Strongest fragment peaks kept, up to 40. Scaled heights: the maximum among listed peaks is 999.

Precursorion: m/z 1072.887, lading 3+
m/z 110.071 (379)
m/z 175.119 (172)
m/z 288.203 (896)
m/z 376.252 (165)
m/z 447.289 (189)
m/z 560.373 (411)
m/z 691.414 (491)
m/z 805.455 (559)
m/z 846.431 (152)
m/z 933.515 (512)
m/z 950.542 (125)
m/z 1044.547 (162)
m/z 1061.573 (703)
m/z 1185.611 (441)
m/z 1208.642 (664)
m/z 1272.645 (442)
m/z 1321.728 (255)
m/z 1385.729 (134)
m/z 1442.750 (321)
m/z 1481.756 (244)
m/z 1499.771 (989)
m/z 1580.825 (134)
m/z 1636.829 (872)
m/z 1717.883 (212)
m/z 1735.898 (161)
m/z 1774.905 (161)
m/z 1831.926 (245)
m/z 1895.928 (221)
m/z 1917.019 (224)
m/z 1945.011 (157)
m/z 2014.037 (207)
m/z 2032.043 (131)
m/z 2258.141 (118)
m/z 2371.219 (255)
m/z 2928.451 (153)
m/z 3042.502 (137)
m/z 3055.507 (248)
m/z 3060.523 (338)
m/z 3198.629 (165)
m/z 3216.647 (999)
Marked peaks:
110.071  immonium H
175.119  y1
288.203  y2
376.252  b1
447.289  b2
560.373  b3
691.414  b4
805.455  b5
846.431  y7
933.515  b6
1044.547  b7-NH3
1061.573  b7
1185.611  y10
1208.642  b8
1272.645  y11
1321.728  b9
1385.729  y12
1442.750  y13
1481.756  b10
1499.771  y14
1580.825  b11
1636.829  y15
1717.883  b12
1735.898  y16
1774.905  b13
1831.926  b14
1895.928  y17
1917.019  a15
1945.011  b15
2014.037  b16-H2O
2032.043  b16
2258.141  b18
2371.219  b19
3216.647  parent
Rank 1: [TMTpro]-AALMNQQFLC[Carbamidomethyl]VHGGLSPEINTLDDIR [0.99]
Modified residues: a TMTpro tag on the N-terminus and carbamidomethylation on C10
Chemical formula: C133[13C]7H227N37[15N]2O43S2
Calculated monoisotopic mass: 3215.6392 Da
Intensity explained: 91%
Protein: Protein phosphatase 3 catalytic subunit alpha (Ppp3ca, P63329)
Residues: 188-213
Taxon: Rattus norvegicus
Precursor neutral mass: 3215.639 Da
Order taken from the database: P17-E18, N20-D24

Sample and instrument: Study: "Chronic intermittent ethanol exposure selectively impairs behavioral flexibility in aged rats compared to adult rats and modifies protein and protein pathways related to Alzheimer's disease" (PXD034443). The sample under study is from Rattus norvegicus. Recorded for this sample: material: hippocampus; time: young adult (8 weeks old at start); tmt mix: ethanol gavage and water gavage rats; fraction: 6. Digestion protease: trypsin. The experiment used Q Exactive HF as its mass spectrometer.